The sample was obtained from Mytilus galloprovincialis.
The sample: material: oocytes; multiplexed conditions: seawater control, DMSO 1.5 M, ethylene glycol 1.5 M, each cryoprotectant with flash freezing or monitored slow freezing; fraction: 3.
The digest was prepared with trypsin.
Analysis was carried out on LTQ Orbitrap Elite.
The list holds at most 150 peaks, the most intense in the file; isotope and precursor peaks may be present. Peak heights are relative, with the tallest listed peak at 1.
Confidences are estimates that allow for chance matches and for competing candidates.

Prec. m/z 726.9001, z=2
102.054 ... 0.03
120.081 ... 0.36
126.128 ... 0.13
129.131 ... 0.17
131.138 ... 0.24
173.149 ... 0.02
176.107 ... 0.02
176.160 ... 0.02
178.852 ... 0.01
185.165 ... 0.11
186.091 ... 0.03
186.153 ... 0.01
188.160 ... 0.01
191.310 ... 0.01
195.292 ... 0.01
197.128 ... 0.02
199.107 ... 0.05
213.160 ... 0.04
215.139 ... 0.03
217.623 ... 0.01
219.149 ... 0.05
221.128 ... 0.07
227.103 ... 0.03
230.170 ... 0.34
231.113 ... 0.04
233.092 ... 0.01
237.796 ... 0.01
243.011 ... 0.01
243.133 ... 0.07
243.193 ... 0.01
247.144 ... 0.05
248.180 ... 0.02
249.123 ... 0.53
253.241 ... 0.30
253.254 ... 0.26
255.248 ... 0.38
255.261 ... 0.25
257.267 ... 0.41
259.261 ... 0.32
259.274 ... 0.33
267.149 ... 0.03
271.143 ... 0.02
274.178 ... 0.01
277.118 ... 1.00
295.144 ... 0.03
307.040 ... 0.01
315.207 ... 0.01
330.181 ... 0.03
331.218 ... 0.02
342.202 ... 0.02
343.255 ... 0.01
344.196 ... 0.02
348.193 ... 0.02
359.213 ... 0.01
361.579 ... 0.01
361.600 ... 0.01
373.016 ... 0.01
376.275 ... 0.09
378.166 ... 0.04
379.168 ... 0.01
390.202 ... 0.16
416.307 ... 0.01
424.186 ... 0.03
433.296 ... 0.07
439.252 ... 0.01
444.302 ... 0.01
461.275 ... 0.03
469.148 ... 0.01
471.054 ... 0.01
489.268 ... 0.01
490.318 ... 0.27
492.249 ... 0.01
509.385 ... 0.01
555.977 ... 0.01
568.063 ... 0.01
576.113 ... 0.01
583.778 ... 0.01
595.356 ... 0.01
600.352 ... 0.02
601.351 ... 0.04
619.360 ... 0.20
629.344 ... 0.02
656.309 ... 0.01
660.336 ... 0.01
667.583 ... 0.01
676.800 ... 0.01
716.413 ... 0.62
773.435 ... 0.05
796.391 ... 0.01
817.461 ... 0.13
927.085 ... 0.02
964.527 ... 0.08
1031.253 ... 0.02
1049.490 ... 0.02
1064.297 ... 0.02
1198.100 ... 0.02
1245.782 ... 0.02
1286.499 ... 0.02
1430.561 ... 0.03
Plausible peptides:
1. FELVFTPEGGK(+229.16) (high, 99%)
Modified residues: a TMT 6/10/11-plex tag on K11; Elemental formula: C66[13C]4H106N13[15N]O19; Mass error: -0.5 ppm; Backbone bonds with an ion: 9 of 10; Observed mass: 1451.786 Da
Peak assignments:
277.118,b2
716.413,y5
249.123,a2
120.081,immonium F
230.170,cleaved tag
490.318,y3
131.138,reporter ion
619.360,y4
129.131,reporter ion
390.202,b3
126.128,reporter ion
817.461,y6
185.165,internal LV-CO
376.275,y1
964.527,y7
243.133,internal EL
433.296,y2
219.149,internal VF-CO
247.144,internal VF
199.107,internal TP
213.160,internal LV
601.351,y4-H2O
215.139,internal EL-CO
330.181,internal VFT-H2O
227.103,internal PE
461.275,a4
102.054,immonium E
342.202,internal ELV
348.193,internal VFT
489.268,b4